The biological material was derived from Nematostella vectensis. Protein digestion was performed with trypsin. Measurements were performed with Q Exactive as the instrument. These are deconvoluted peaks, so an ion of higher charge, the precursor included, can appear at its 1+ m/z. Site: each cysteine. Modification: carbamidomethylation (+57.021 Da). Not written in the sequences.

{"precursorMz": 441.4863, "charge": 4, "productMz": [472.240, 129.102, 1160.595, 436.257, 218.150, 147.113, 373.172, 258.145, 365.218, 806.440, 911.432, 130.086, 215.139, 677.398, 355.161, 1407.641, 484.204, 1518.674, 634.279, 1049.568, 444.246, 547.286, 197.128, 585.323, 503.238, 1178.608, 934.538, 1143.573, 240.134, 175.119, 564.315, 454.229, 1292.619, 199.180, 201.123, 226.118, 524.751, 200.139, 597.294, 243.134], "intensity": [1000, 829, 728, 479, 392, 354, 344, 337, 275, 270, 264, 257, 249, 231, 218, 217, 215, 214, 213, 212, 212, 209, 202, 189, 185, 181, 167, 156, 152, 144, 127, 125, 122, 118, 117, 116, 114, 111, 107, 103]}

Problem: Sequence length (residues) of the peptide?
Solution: 15 residues in total.

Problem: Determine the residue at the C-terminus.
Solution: Lysine, i.e. K.

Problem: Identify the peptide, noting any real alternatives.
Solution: KEDVLEDKELQAFAK
Match confidence: high, 99%

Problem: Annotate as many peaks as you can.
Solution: {"129.102": "y(1)-18", "130.086": "y(1)-17", "147.113": "y(1)", "200.139": "y(2)-18", "201.123": "y(2)-17", "215.139": "LE-28 internal", "218.150": "y(2)", "240.134": "b(2)-18", "243.134": "LE internal", "258.145": "b(2)", "355.161": "b(3)-18", "365.218": "y(3)", "373.172": "b(3)", "436.257": "y(4)", "444.246": "a(4)", "454.229": "b(4)-18", "472.240": "b(4)", "547.286": "y(5)-17", "564.315": "y(5)", "585.323": "b(5)", "677.398": "y(6)", "806.440": "y(7)", "934.538": "y(8)", "1049.568": "y(9)", "1160.595": "y(10)-18", "1178.608": "y(10)"}